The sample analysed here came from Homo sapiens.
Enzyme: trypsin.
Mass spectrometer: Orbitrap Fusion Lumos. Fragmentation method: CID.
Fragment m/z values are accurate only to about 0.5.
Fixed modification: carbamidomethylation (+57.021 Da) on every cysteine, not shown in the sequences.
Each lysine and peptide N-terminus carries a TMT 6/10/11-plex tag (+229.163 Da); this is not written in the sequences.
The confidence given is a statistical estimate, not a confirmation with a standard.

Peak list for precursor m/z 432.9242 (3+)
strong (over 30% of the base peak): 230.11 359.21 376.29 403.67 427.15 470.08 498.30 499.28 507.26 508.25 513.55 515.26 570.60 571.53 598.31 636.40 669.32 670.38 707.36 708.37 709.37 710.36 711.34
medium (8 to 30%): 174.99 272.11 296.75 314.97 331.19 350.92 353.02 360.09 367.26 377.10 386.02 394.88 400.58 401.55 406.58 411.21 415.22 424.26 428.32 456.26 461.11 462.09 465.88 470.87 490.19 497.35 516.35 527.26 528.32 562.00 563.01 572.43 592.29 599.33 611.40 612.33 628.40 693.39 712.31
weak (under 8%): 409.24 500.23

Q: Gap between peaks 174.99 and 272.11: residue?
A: The residue mass of proline (P) is 97.05, which matches the gap of 97.12.

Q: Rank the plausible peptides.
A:
1) EPAAAISRPR [confident]

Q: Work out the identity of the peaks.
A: y(1) at 174.99; y(2) at 272.11; a(1) at 331.19; b(1) at 359.21; b(1) M+1 at 360.09; y(3)-NH3 at 411.21; prec-H2O(3+) at 427.15; b(2) at 456.26; y(9)(2+) at 470.08; b(8)(2+) at 513.55; y(4) at 515.26; y(4) M+1 at 516.35; b(3) at 527.26; b(9)(2+) at 562.00; b(4) at 598.31; b(4) M+1 at 599.33; y(5) at 628.40; b(5) at 669.32

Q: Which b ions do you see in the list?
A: b1, b2, b3, b4, b5, b8 and b9.

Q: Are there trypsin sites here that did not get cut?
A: Zero missed sites.

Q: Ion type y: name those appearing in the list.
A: y1, y2, y4, y5 and y9.

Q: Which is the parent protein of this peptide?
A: Drebrin-like protein (DBNL, Q9UJU6), residues 300 to 309.